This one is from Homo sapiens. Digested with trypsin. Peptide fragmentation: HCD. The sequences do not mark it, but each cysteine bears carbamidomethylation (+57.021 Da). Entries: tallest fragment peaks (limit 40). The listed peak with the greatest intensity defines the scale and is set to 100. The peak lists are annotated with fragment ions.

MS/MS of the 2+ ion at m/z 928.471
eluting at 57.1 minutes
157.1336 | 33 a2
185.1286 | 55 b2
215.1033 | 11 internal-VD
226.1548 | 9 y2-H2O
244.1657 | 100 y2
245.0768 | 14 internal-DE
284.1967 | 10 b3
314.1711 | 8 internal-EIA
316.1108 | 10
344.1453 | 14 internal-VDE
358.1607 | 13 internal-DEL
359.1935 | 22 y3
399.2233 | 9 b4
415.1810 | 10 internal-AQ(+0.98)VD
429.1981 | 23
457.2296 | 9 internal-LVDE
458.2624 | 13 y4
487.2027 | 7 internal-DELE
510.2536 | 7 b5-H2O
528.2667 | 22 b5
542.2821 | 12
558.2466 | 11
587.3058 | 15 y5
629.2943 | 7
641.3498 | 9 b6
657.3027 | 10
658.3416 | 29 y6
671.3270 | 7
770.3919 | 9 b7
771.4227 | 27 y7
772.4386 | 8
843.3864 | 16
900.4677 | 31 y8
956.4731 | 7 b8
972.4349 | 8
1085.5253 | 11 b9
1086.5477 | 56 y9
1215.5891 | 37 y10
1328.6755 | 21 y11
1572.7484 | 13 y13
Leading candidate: ALVDELEWEIAQ(+0.98)VDPK
Match confidence: 99%
Molecular formula: C84H130N18O29; Intensity explained: 85%; Taxon: Homo sapiens